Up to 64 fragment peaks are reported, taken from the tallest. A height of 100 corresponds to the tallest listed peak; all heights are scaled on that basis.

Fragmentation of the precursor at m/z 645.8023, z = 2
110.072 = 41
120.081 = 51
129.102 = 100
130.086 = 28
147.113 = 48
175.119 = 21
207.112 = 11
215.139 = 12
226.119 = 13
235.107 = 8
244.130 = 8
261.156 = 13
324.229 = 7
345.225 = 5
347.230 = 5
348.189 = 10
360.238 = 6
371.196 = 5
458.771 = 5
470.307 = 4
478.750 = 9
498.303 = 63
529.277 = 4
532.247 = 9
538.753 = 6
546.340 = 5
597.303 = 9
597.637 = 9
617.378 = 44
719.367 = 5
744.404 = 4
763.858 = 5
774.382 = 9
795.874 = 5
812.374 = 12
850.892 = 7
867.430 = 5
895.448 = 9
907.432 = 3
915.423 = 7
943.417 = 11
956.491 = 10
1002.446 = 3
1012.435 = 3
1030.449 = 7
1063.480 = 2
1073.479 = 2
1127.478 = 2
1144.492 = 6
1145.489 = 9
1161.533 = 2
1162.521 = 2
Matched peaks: y1 147.113, y2 261.156, y3 348.189, y8²⁺ 538.753, b6 812.374, b7 943.417, b8 1030.449, b9 1144.492, y1-H2O 129.102, y1-NH3 130.086, y2-NH3 244.130, b8-H2O 1012.435, a7 915.423, imm F 120.081
Call: VDRYMFMSNK
Conf.: high, 99%
Modifications: none
Elemental formula: C56H87N15O16S2
Matched intensity: 45%
Backbone bonds with an ion: 5 of 9
Precursor neutral mass: 1289.590 Da
Residues the ladder does not order: V1-D2, R3-F6

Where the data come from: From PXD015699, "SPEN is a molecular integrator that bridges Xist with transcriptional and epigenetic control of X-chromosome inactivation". Origin (species): Mus musculus. The study asks how the Xist-binding protein SPEN mediates gene silencing during X-chromosome loss of activity in mouse embryos and embryonic stem cells. Proteomics after GFP-trap pull-down from nuclear extracts was used to identify protein partners of SPEN's SPOC domain. Recorded for this sample: material: nuclear extract; extract: GFP-trap immunoprecipitate. The digesting enzyme was trypsin. Instrument and fragmentation method: Q Exactive HF-X, HCD.